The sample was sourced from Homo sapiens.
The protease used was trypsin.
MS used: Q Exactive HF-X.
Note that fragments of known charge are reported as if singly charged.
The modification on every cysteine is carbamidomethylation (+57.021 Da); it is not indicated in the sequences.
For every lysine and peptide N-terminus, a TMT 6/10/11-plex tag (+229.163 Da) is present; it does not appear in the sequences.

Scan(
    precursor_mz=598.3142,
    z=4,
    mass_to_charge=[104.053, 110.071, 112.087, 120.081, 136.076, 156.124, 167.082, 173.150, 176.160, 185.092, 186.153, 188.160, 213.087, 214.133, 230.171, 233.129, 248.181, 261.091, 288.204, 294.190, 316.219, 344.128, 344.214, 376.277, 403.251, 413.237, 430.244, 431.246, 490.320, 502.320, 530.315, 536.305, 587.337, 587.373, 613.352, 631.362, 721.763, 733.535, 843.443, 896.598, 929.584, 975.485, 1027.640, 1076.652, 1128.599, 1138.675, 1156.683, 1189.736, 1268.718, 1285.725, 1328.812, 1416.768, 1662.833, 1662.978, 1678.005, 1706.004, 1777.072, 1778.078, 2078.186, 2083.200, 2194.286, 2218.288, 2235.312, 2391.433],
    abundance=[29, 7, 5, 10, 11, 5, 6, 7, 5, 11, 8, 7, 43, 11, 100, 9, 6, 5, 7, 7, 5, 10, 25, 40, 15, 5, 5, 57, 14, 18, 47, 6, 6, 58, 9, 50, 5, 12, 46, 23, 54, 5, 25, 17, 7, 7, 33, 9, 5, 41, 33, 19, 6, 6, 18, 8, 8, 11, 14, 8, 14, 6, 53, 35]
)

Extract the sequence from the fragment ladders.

The precursor at m/z 598.3142, charge 4+, has a neutral mass of 2389.228 Da.

The y ladder begins at 19.018 (water plus a proton) and is read from the C-terminus:
y1 376.277: +357.259 = K(+229.16)
y2 733.535: +357.258 = K(+229.16)
y3 896.598: +163.063 = Y
y4 1027.640: +131.042 = M
y5 1156.683: +129.043 = E
y6 1285.725: +129.042 = E
y7 1416.768: +131.043 = M
y9 1662.833: +246.065 = possibly D + M
Gap between the last y ion and the whole peptide (MH+): 727.40 = a gap of unknown composition

b ladder from the N-terminus, baseline proton = 1.007:
b1 344.214: +343.207 = N with the terminal +229.16
b2 431.246: +87.032 = S
b3 530.315: +99.069 = V
b4 631.362: +101.047 = T
b6 843.443: +212.081 = possibly D + P

Between the cleavages of b 631.362 and y 1662.833, by the precursor mass: 97.05 = P
Between the cleavages of b 843.443 and y 1662.833, by the precursor mass: 115.03 = D
Between the cleavages of b 843.443 and y 1416.768, by the precursor mass: 131.03 = M

The spectrum matches NSVTPDMMEEMYKK, whose calculated mass is 2389.230 Da.

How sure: secure, 99%
Marked peaks: 104.053 (Imm-M), 136.076 (Imm-Y), 185.092 (int PD-CO), 213.087 (int PD), 230.171 (tag ion), 261.091 (int ME), 316.219 (a1), 344.128 (int PDM), 344.214 (b1), 376.277 (y1), 403.251 (a2), 413.237 (b2-H2O), 431.246 (b2), 502.320 (a3), 530.315 (b3), 613.352 (b4-H2O), 631.362 (b4), 733.535 (y2), 843.443 (b6), 896.598 (y3), 1027.640 (y4), 1138.675 (y5-H2O), 1156.683 (y5), 1285.725 (y6), 1416.768 (y7), 1662.833 (y9)